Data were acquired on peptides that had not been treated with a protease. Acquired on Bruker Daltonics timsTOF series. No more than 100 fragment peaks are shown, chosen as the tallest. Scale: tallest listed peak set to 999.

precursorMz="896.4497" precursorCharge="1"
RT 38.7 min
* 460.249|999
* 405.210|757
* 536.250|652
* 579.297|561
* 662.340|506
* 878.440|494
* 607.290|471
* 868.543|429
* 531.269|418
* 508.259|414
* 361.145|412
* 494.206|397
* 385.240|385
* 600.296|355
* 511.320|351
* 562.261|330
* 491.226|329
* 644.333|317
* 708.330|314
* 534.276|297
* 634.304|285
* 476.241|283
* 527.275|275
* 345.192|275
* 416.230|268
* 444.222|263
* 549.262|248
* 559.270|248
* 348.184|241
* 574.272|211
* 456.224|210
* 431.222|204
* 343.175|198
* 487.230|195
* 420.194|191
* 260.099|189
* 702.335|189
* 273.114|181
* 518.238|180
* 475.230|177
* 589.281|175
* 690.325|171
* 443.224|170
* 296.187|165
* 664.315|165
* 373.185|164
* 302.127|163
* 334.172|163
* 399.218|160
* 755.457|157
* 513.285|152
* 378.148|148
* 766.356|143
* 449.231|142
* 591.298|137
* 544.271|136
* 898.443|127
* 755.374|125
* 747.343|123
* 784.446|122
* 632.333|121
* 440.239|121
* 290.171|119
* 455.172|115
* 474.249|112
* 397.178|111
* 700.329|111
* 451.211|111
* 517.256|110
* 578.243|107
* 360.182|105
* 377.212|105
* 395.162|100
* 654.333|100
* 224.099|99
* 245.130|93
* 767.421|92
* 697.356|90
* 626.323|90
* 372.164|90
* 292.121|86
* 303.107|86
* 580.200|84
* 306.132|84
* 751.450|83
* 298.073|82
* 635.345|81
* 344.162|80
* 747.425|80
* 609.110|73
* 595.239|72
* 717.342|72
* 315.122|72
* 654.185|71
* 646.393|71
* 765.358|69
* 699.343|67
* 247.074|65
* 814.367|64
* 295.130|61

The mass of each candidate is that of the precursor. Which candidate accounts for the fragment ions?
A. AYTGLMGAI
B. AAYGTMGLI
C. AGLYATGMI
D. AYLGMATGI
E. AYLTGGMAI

Answer: D, AYLGMATGI.

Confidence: almost certain, 99%
Peaks accounted for: {"y(3)": 290.171, "int(YLG)": 334.172, "b(3)": 348.184, "int(GMAT)": 361.145, "int(LGMA)": 373.185, "a(4)": 377.212, "b(4)": 405.210, "y(5)-H2O": 474.249, "a(5)": 508.259, "b(5)-H2O": 518.238, "y(6)-H2O": 531.269, "b(5)": 536.250, "y(6)": 549.262, "a(6)": 579.297, "b(6)-H2O": 589.281, "b(6)": 607.290, "y(7)-H2O": 644.333, "y(7)": 662.340, "b(7)-H2O": 690.325, "b(7)": 708.330, "b(8)-H2O": 747.343, "b(8)": 765.358, "precursor-H2O": 878.440}